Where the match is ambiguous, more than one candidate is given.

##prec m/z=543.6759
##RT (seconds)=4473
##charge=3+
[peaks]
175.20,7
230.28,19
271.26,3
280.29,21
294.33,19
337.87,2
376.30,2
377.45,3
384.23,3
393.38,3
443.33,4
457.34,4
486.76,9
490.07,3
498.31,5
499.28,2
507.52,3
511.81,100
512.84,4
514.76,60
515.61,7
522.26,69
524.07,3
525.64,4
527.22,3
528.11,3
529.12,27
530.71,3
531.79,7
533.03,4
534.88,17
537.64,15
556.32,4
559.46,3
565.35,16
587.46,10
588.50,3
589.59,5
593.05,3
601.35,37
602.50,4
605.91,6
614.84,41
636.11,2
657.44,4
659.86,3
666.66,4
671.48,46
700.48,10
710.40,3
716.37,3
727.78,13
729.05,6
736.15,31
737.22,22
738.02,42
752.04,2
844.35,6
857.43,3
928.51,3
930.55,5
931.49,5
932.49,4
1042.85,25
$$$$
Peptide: [TMT6plex]-K[TMT6plex]PTGADTVLLR
Chance of being right: 99%
Chemical formula: C67[13C]8H131N17[15N]2O20; Calculated monoisotopic mass: 1628.0027 Da; Precursor error: +2.0 ppm; Protein's organism: Paratrimastix pyriformis; Stretches of unproven order: P2-A5
What each peak is: 175.20 [y1] | 271.26 [y2-NH3] | 294.33 [b1 2+] | 457.34 [b5 2+] | 514.76 [b6 2+] | 522.26 [y10 2+] | 537.64 [parent-H2O 3+] | 559.46 [a1] | 565.35 [b7 2+] | 587.46 [b1] | 588.50 [b1 isotope] | 601.35 [y5] | 602.50 [y5 isotope] | 614.84 [b8 2+] | 671.48 [b9 2+] | 716.37 [y6] | 727.78 [b10 2+] | 1042.85 [y10]

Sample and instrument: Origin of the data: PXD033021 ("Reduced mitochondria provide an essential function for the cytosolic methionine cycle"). Species of origin: Paratrimastix pyriformis. Recorded for this sample: material: cells; tmt channels: differential centrifugation subcellular fractions (LOPIT). Protein digestion was performed with trypsin. How were the spectra acquired? On Orbitrap Fusion, using CID. Low-resolution MS/MS; allow 0.5 m/z on fragment masses.